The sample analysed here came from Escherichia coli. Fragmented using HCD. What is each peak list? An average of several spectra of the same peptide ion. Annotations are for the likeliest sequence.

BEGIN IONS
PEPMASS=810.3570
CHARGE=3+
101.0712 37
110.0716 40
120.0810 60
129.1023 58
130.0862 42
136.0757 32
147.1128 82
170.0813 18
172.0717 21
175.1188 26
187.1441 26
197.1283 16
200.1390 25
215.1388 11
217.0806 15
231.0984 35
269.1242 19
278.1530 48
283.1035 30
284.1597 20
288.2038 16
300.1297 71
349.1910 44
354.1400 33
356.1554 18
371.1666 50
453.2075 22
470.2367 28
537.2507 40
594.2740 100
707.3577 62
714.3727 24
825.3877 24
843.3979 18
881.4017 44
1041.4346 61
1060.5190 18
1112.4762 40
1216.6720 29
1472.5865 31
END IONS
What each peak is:
imm(Q)	101.0712
y1-H2O	129.1023
y1-NH3	130.0862
y1	147.1128
b2	172.0717
TI-CO internal	187.1441
TI-H2O internal	197.1283
TI internal	215.1388
SE internal	217.0806
y2	278.1530
b3-NH3	283.1035
b3	300.1297
y3	349.1910
b4-NH3	354.1400
b4	371.1666
b5-NH3	453.2075
b5	470.2367
y5	537.2507
y6	594.2740
y7	707.3577
b9-H2O	825.3877
b9	843.3979
Best match: NGQAVGTNTIGSSEAC[Carbamidomethyl]M[Carboxy]LGGMAMK, 0.90
Modifications: carbamidomethylation on C16 and carboxylation on M17 | Calculated monoisotopic mass: 2428.0491 Da | Backbone bonds with an ion: 11 of 23